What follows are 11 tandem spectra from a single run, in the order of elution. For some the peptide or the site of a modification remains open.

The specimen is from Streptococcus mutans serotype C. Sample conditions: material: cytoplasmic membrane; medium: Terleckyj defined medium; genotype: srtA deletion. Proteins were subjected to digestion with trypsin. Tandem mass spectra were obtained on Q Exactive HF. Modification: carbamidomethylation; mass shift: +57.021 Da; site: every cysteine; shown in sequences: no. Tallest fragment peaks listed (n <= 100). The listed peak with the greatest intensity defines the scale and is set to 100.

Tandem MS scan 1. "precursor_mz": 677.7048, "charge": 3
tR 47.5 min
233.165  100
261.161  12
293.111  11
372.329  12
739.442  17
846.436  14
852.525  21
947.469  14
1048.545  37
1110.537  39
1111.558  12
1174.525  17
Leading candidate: IINRLELMTTDSNNLKR 0.90
Cleavages seen: 4 of 16
Order not shown by the fragments: I1-E6, D11-R17
Annotation: b6 (739.442) | y7 (846.436) | b7 (852.525) | y9 (1048.545)

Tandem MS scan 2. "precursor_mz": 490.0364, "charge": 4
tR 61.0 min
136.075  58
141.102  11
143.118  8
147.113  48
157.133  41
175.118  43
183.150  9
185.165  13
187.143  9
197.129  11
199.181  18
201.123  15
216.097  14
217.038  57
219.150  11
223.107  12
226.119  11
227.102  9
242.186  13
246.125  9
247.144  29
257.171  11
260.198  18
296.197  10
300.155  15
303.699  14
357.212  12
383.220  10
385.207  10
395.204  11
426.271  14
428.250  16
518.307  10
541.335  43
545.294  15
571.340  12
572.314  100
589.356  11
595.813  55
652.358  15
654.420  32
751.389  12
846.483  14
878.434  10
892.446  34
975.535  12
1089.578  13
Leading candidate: IKDIALITNEEKESILK 0.99
Cleavages seen: 12 of 16
Order not shown by the fragments: I1-K2, I4-A5, E11-K12, E13-S14
Annotation: y1 (147.113) | y3(2+) (187.143) | b2 (242.186) | y2 (260.198) | DIA internal (300.155) | b3 (357.212) | b8-NH3(2+) (426.271) | KDIA internal (428.250) | b5 (541.335) | y9(2+) (545.294) | y5-H2O (571.340) | y5 (589.356) | y10(2+) (595.813) | y11(2+) (652.358) | b6 (654.420) | y7 (846.483) | y8 (975.535) | y9 (1089.578)

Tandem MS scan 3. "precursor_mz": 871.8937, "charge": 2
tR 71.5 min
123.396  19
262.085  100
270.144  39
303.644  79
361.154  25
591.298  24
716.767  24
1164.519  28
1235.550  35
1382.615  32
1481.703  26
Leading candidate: TCVFASDEEIEDISK 0.90
Cleavages seen: 5 of 14
Order not shown by the fragments: T1-C2, S6-I10, E11-K15
Annotation: b2 (262.085) | b3 (361.154) | y5 (591.298) | y10 (1164.519) | y11 (1235.550) | y12 (1382.615) | y13 (1481.703)

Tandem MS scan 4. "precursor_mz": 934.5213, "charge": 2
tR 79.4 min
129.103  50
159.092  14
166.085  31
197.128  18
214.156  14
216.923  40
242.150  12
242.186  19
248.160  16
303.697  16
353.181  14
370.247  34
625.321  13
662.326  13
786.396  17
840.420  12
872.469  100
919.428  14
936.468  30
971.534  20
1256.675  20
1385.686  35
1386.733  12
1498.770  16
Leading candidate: LKQIEGLDVPLGELDTK 0.90
Cleavages seen: 7 of 16
Order not shown by the fragments: L1-K2, I4-E5, G6-D8, P10-L11, G12-D15, T16-K17
Annotation: y1-H2O (129.103) | b2 (242.186) | y2 (248.160) | b3 (370.247) | PLGELD internal (625.321) | y6 (662.326) | y8 (872.469) | y9 (971.534) | y12 (1256.675)

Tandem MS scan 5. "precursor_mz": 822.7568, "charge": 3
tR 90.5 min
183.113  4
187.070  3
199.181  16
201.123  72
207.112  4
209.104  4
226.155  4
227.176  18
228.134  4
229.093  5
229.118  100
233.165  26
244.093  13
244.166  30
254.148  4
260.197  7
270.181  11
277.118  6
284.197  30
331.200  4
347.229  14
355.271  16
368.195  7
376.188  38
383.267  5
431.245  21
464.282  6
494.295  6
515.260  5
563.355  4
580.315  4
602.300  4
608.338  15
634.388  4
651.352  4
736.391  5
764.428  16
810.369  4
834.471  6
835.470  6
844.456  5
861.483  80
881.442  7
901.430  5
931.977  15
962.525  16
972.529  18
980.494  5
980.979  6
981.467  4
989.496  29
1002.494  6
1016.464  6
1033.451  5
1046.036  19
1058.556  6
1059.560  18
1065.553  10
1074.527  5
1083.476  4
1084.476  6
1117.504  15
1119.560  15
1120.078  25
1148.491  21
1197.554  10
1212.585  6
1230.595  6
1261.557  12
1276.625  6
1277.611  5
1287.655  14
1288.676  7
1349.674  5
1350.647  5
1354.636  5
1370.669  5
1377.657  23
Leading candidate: VEFLDTTLRDGEQTPGVNFSIK 0.99
Cleavages seen: 11 of 21
Order not shown by the fragments: V1-E2, T6-Q13, G16-V17, I21-K22
Annotation: GE internal (187.070) | a2 (201.123) | b2 (229.118) | PGV internal (254.148) | y2 (260.197) | EF internal (277.118) | y3 (347.229) | PGVN internal (368.195) | b3 (376.188) | y8(2+) (431.245) | y4 (494.295) | PGVNF internal (515.260) | y5 (608.338) | y7 (764.428) | y8-NH3 (844.456) | y8 (861.483) | y17(2+) (931.977) | y9 (962.525) | y18-H2O(2+) (980.494) | y18-NH3(2+) (980.979) | y18(2+) (989.496) | y19(2+) (1046.036) | b9-NH3 (1058.556) | y20(2+) (1119.560) | b11-NH3 (1230.595)

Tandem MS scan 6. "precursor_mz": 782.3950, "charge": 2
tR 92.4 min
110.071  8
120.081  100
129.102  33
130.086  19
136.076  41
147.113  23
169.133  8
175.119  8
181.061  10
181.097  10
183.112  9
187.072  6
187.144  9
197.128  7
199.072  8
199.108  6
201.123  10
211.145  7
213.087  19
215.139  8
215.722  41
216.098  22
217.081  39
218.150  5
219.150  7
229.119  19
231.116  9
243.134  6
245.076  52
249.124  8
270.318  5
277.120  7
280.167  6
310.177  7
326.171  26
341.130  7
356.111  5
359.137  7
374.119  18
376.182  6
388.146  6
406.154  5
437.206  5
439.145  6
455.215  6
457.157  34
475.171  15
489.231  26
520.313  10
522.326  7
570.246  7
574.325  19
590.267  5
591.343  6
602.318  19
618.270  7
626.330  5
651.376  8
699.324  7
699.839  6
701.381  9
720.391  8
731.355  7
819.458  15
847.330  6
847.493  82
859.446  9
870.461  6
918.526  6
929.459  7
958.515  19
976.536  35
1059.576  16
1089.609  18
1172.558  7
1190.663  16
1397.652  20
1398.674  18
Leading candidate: DEETLEPVEYLVK 0.99
Cleavages seen: 8 of 12
Order not shown by the fragments: D1-E2, P7-V8, Y10-V12
Annotation: y1-H2O (129.102) | y1-NH3 (130.086) | immonium Y (136.076) | y1 (147.113) | a2 (217.081) | b2 (245.076) | EPV internal (326.171) | b3-H2O (356.111) | b3 (374.119) | EPVE internal (455.215) | b4-H2O (457.157) | b4 (475.171) | PVEY internal (489.231) | y4 (522.326) | b5-H2O (570.246) | PVEYL internal (602.318) | y5 (651.376) | y7 (847.493) | y8-H2O (958.515) | y8 (976.536) | y9 (1089.609) | y10 (1190.663)

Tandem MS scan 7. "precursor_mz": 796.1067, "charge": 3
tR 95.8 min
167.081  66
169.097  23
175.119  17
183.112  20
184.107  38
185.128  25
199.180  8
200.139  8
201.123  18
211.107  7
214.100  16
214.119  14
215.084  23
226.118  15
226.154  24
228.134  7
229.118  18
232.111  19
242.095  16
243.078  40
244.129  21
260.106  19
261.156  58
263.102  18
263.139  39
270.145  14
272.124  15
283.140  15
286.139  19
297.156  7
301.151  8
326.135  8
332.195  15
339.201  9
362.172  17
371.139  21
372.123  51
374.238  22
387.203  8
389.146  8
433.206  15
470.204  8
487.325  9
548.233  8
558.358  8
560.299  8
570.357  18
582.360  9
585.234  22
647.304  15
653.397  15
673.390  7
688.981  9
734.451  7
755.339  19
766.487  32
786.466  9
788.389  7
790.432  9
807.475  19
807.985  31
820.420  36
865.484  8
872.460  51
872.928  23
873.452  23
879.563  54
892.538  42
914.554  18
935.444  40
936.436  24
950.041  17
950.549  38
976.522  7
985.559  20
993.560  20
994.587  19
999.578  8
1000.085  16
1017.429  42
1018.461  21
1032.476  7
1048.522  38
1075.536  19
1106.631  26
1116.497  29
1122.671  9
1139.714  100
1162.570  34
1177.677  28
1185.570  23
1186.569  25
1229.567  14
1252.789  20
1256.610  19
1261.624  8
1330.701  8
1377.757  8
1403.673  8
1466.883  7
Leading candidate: QMEVDGIFDVLPKKEVALLNK 0.99
Cleavages seen: 14 of 20
Order not shown by the fragments: Q1-M2, G6-I7, D9-V10, P12-K13, E15-V16, N20-K21
Annotation: a2 (232.111) | b2-H2O (242.095) | b2-NH3 (243.078) | y2-NH3 (244.129) | b2 (260.106) | y2 (261.156) | VDG internal (272.124) | DGI internal (286.139) | b3-H2O (371.139) | b3-NH3 (372.123) | y3 (374.238) | b3 (389.146) | DGIF internal (433.206) | b4-H2O (470.204) | y4 (487.325) | y5 (558.358) | y10(2+) (570.357) | PKKEV internal (582.360) | b5-H2O (585.234) | PKKEVA internal (653.397) | b7-H2O (755.339) | y7 (786.466) | prec-NH3(3+) (790.432) | y14(2+) (807.475) | y16(2+) (892.538) | y8 (914.554) | y17(2+) (950.041) | y17(2+)+i (950.549) | y18(2+) (999.578) | y18(2+)+i (1000.085) | b9-H2O (1017.429) | b10-H2O (1116.497) | y10-NH3 (1122.671) | y10 (1139.714) | b11-H2O (1229.567) | y11 (1252.789) | y13 (1466.883)

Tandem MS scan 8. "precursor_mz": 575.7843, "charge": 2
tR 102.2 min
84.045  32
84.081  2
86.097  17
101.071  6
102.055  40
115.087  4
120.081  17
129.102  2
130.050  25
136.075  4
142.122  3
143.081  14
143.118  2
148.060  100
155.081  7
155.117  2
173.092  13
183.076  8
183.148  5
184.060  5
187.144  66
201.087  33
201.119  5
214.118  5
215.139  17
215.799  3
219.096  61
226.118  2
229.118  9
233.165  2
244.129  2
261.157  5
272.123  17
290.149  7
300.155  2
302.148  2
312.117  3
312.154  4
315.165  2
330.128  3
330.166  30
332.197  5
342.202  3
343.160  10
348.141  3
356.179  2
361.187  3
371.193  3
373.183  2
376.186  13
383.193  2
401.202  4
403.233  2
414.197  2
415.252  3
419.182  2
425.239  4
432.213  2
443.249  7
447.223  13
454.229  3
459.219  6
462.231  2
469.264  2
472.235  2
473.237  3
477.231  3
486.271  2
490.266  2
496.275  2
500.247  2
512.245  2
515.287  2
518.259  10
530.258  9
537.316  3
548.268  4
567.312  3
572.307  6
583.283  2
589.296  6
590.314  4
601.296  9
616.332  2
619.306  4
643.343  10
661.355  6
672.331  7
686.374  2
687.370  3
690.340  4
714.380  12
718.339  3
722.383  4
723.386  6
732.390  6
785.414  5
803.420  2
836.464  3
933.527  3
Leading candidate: TIDLFAAAEAE 0.99
Cleavages seen: 9 of 10
Order not shown by the fragments: T1-I2
Annotation: immonium E-H2O (84.045) | immonium L/I (86.097) | immonium E (102.055) | AA-CO internal (115.087) | immonium F (120.081) | y1-H2O (130.050) | AA internal (143.081) | y1 (148.060) | a2 (187.144) | y2-H2O (201.087) | AAA internal (214.118) | b2 (215.139) | y2 (219.096) | ID internal (229.118) | LF-CO internal (233.165) | LF internal (261.157) | AAE internal (272.123) | FAA internal (290.149) | b3-H2O (312.154) | y3-H2O (330.128) | b3 (330.166) | LFA internal (332.197) | IDL internal (342.202) | AAAE internal (343.160) | y3 (348.141) | FAAA internal (361.187) | DLF internal (376.186) | LFAA internal (403.233) | a4 (415.252) | b4-H2O (425.239) | b4 (443.249) | DLFA internal (447.223) | b5-H2O (572.307) | b5 (590.314) | b6-H2O (643.343) | b6 (661.355) | b7-H2O (714.380) | b7 (732.390) | b8-H2O (785.414) | b8 (803.420)

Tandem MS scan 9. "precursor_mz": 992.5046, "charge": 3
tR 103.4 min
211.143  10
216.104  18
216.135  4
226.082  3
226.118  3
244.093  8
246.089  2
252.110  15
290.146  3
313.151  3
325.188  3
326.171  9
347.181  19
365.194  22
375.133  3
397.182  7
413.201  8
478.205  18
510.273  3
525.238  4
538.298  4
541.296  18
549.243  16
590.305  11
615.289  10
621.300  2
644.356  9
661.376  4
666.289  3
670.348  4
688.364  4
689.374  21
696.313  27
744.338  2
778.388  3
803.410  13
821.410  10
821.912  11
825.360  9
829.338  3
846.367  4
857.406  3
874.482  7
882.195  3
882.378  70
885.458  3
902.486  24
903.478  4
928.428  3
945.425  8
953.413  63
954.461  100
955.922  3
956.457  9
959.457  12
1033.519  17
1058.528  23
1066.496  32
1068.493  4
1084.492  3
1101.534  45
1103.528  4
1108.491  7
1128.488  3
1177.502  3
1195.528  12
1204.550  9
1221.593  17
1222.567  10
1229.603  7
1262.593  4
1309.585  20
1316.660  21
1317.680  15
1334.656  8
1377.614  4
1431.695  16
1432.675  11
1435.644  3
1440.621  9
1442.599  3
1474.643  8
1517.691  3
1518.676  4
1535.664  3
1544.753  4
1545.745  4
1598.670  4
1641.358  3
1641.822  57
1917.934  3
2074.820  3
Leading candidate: LPGNQQGTYVYLPIDSKFPLENYYR 0.99
Cleavages seen: 14 of 24
Order not shown by the fragments: L1-P2, G3-Q5, Q6-Y9, S16-K17, N22-R25
Annotation: b2 (211.143) | PID internal (326.171) | PGNQ internal (397.182) | PIDS internal (413.201) | b5 (510.273) | PGNQQ internal (525.238) | PIDSK internal (541.296) | y4 (615.289) | b6-NH3 (621.300) | PIDSKF internal (688.364) | y5 (744.338) | b8-H2O (778.388) | y13(2+) (821.410) | y13(2+)+i (821.912) | y6 (857.406) | y7 (954.461) | b9 (959.457) | b10 (1058.528) | y8-NH3 (1084.492) | y8 (1101.534) | b11-NH3 (1204.550) | b11 (1221.593) | b22-NH3(2+) (1229.603) | y10 (1316.660) | b12 (1334.656) | y11 (1431.695) | y12 (1544.753) | y12+i (1545.745) | y13 (1641.822)

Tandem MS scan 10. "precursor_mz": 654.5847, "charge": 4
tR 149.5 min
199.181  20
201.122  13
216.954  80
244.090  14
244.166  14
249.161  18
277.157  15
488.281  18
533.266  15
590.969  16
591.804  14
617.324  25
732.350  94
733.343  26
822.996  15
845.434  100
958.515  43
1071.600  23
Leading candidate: IYQQYFMVSNAAQLLIDEALER 0.90
Cleavages seen: 8 of 21
Order not shown by the fragments: I1-Y2, Y5-Q13, A19-R22
Annotation: a2 (249.161) | b2 (277.157) | y4 (488.281) | b4 (533.266) | y5 (617.324) | y6 (732.350) | y7 (845.434) | y8 (958.515) | y9 (1071.600)

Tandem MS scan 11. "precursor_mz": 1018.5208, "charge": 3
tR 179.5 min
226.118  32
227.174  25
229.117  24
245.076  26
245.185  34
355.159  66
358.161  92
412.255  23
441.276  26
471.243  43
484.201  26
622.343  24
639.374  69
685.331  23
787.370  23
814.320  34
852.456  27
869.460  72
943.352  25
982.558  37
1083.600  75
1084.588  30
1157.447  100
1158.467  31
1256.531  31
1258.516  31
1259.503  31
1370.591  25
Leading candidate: AVAGINITEITPQEESQDEVDVLIEDLL 0.60
Annotation: y2-H2O (227.174) | y2 (245.185) | PQE internal (355.159) | IED internal (358.161) | b5 (412.255) | y4-H2O (471.243) | PQEE internal (484.201) | b7 (639.374) | b9-NH3 (852.456) | b9 (869.460) | b10 (982.558) | b11 (1083.600)